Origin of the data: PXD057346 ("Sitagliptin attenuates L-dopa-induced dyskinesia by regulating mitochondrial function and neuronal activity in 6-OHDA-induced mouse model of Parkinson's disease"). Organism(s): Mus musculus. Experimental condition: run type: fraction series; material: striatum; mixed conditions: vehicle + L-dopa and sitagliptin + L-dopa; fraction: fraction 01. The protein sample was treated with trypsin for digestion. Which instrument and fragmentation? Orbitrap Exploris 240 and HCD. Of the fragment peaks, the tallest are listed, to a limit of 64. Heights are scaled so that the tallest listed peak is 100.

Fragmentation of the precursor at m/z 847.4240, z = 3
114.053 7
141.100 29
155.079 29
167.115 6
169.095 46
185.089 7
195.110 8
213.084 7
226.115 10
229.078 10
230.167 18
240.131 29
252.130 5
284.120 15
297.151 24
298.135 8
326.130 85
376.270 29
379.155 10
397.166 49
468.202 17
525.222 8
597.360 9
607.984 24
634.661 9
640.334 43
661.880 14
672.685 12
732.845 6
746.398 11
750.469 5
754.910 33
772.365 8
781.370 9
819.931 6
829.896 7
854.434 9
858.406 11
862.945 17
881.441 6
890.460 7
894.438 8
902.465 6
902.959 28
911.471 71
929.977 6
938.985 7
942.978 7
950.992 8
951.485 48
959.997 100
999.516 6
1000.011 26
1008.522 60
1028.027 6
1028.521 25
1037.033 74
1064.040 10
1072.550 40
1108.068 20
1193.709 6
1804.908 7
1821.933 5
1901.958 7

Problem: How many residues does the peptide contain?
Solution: 22 residues in total.

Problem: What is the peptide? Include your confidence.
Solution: [Acetyl]-ADPAAGPPPSEGEESTVRFARK[TMT6plex], 0.99

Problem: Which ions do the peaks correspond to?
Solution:
* 376.27 = y1 +K[TMT6plex]
* 750.47 = y4 +FAR
* 1193.71 = y8
* 597.36 = y8^2
* 661.88 = y9^2 +E
* 754.91 = y11^2 +GE
* 862.95 = y13^2 +SE
* 1821.93 = y14 +P
* 911.47 = y14^2
* 960.00 = y15^2 +P
* 1008.52 = y16^2 +P
* 1037.03 = y17^2 +G
* 1072.55 = y18^2 +A
* 1108.07 = y19^2 +A
* 114.05 = b1 +[Acetyl]-A
* 229.08 = b2 +D
* 326.13 = b3 +P
* 397.17 = b4 +A
* 468.20 = b5 +A
* 525.22 = b6 +G
* 746.40 = y11-17^2
* 854.43 = y13-17^2
* 1804.91 = y14-17
* 902.47 = y14-18^2
* 902.96 = y14-17^2
* 1901.96 = y15-17
* 950.99 = y15-18^2
* 951.49 = y15-17^2
* 999.52 = y16-18^2
* 1000.01 = y16-17^2
* 1028.03 = y17-18^2
* 1028.52 = y17-17^2
* 1064.04 = y18-17^2
* 379.16 = b4-18
* 298.14 = a3
* 141.10 = internal PA-28
* 155.08 = internal GP
* 167.12 = internal PP-28
* 169.10 = internal PA
* 185.09 = internal PS
* 195.11 = internal PP
* 213.08 = internal DP
* 226.12 = internal AGP
* 240.13 = internal PAA
* 252.13 = internal GPP
* 284.12 = internal DPA
* 297.15 = internal PAAG
* 230.17 = whole tag

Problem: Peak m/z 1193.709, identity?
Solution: mz=1193.709; ion=y8; description=the last 8 residues (STVRFARK), charge 1+